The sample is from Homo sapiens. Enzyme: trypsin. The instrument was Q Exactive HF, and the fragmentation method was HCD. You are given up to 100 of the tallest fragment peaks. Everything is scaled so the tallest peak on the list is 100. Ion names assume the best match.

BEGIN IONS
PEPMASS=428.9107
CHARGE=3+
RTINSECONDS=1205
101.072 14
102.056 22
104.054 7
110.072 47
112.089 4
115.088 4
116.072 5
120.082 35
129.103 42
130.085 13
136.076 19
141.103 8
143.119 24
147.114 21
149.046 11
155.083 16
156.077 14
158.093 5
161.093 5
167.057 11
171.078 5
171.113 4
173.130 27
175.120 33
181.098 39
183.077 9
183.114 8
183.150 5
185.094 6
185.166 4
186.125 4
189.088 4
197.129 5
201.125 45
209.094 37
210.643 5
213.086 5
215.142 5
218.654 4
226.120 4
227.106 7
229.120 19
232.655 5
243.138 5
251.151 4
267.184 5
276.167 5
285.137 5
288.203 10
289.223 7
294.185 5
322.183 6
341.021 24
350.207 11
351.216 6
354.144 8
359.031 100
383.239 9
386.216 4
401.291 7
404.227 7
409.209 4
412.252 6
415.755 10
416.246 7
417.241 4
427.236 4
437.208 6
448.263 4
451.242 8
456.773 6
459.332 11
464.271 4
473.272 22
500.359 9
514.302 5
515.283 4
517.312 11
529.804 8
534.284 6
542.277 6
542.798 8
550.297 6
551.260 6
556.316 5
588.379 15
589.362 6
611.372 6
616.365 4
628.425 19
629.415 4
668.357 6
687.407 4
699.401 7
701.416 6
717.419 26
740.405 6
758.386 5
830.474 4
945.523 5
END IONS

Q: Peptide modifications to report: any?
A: Yes, it is modified: methylation on K10.

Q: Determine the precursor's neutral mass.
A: 1283.710 Da; that is (m/z − 1.00728) times 3.

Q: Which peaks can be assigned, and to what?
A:
102.056,a1+
129.103,y1-H2O+
130.085,y1-NH3+
147.114,y1+
209.094,b2-H2O+
227.106,b2+
289.223,y2+
322.183,b3-H2O+
350.207,y6-H2O++
415.755,y7++
437.208,b4-H2O+
459.332,y4+
464.271,y8-H2O++
473.272,y8++
529.804,y9++
550.297,b5-H2O+
588.379,y5+
699.401,y6-H2O+
717.419,y6+
945.523,y8+

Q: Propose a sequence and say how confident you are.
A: {"EPIDIEEGIK(me)K": "fairly confident"}